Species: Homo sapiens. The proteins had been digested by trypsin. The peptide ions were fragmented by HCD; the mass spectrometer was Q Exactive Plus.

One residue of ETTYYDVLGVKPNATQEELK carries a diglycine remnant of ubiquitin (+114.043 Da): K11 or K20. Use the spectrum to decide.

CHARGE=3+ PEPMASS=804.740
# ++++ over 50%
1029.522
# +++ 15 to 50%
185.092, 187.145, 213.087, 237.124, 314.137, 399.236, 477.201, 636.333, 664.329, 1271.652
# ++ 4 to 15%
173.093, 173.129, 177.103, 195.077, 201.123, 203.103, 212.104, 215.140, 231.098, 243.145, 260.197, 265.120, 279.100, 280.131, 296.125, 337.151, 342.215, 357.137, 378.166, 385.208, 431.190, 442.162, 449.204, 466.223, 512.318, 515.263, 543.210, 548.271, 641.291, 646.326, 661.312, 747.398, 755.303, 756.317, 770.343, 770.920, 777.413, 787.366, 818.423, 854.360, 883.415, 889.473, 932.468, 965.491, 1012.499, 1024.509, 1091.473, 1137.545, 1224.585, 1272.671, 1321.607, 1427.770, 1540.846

It is on K11, making the peptide ETTYYDVLGVK(gg)PNATQEELK. y9^2+ at 515.263, y6 at 747.398 and y9 at 1029.522 can be matched with the modification on K11, but not with it on K20.

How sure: 0.99
Identified fragments: y2 260.197 | y6 747.398 | y7 818.423 | y8 932.468 | y9 1029.522 | y9^2+ 515.263 | y10 1271.652 | y10^2+ 636.333 | y12 1427.770 | y13 1540.846 | y13^2+ 770.920 | b2 231.098 | b17^2+ 1012.499 | b2-H2O 213.087 | b3-H2O 314.137 | b4-H2O 477.201 | b6-H2O 755.303 | b7-H2O 854.360 | a2 203.103 | internal AT 173.093 | internal PN 212.104 | internal TY-CO 237.124 | internal TY 265.120 | internal YD 279.100 | internal VK(gg) 342.215 | internal YDV 378.166 | internal DVLG 385.208 | internal GVK(gg) 399.236 | internal YYD 442.162 | internal LGVK(gg) 512.318 | internal TYYD 543.210 | internal PNATQE 641.291